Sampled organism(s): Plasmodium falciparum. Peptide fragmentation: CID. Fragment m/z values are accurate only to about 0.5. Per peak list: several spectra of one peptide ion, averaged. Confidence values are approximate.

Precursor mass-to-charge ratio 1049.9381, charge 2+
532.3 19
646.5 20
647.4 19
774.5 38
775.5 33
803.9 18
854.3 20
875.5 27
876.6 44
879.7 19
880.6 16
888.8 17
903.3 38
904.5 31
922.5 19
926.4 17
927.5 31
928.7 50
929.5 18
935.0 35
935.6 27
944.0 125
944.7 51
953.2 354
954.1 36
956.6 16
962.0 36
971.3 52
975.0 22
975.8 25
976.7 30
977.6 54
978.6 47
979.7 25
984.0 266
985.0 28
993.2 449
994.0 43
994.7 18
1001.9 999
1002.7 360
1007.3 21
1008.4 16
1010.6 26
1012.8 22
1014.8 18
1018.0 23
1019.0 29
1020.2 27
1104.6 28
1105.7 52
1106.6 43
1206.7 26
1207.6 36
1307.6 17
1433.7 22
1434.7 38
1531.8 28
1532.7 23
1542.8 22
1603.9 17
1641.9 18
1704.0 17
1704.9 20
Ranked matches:
#1 GAS[+79.9663]TTAGS[+79.9663]TTGATTGANAVQSK 0.15
#2 GAS[+79.9663]TT[+79.9663]AGSTTGATTGANAVQSK 0.10
#3 GAS[+79.9663]TTAGSTT[+79.9663]GATTGANAVQSK 0.10
#4 GAS[+79.9663]TTAGST[+79.9663]TGATTGANAVQSK 0.10
#5 other 0.55
Too few site-determining ions to place the modification firmly.
Fragment matches (first sequence): 532.3 [y5]; 646.5 [y6]; 774.5 [y8]; 875.5 [y9]; 976.7 [y10]; 1104.6 [y12]